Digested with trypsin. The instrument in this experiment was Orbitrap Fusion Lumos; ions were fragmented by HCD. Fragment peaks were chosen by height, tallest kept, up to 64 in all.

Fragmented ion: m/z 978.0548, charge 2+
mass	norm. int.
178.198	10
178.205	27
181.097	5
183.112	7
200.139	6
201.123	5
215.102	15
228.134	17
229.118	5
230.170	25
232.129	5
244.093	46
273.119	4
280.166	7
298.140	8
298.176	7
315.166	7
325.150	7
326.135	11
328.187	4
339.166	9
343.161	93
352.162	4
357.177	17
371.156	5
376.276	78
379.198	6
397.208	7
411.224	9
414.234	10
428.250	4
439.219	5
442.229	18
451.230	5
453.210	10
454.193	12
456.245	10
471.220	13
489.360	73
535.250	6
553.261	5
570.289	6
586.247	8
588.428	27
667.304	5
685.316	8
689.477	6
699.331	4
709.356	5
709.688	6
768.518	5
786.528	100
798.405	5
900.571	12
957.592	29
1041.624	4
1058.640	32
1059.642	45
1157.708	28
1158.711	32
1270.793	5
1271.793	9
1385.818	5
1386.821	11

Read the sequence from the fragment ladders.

Precursor neutral mass is 1954.095 Da (m/z 978.0548, charge state 2+).

Reading the y ions from the C-terminus, with water plus a proton (19.018) as the start:
y1 376.276: +357.258 = K(+229.16)
y2 489.360: +113.084 = L/I
y3 588.428: +99.068 = V
y4 689.477: +101.049 = T
y5 786.528: +97.051 = P
y6 900.571: +114.043 = N
y7 957.592: +57.021 = G
y8 1058.640: +101.048 = T
y9 1157.708: +99.068 = V
y10 1270.793: +113.085 = L/I
y11 1385.818: +115.025 = D
The whole peptide (MH+) lies 569.28 above the last y ion, matching a gap that this step does not resolve

b series, read from the N-terminus, starting from a proton (1.007):
b2 215.102: +214.095 = a gap that could be D + V
b3 343.161: +128.059 = Q
b4 442.229: +99.068 = V
b5 570.289: +128.060 = Q
b6 685.316: +115.027 = D
b7 798.405: +113.089 = L/I

Sequence with mass gaps: [214.095 Da]QVQDLVTGNPTVLK[+229.1629]. L is written for L/I.

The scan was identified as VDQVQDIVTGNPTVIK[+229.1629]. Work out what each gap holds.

VD weighs 214.095, for the gap of 214.095.
The peptide's calculated mass is 1954.094 Da.

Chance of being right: 99%
Peak identities: {"y1": 376.276, "y2": 489.360, "y3": 588.428, "y4": 689.477, "y5": 786.528, "y6": 900.571, "y7": 957.592, "y8": 1058.640, "y9": 1157.708, "y10": 1270.793, "y11": 1385.818, "b2": 215.102, "b3": 343.161, "b4": 442.229, "b5": 570.289, "b6": 685.316, "b7": 798.405, "y5-18": 768.518, "b3-18": 325.150, "b3-17": 326.135, "b5-17": 553.261, "b6-18": 667.304, "a3": 315.166, "a4": 414.234, "VT-18 internal": 183.112, "QV-28 internal": 200.139, "VT internal": 201.123, "QV internal": 228.134, "DI internal": 229.118, "DQ internal": 244.093, "TGN internal": 273.119, "PTV-18 internal": 280.166, "PTV internal": 298.176, "DIV internal": 328.187, "QDI internal": 357.177, "VQDI internal": 456.245, "DQVQ internal": 471.220, "tag ion": 230.170, "y9 13C": 1158.711}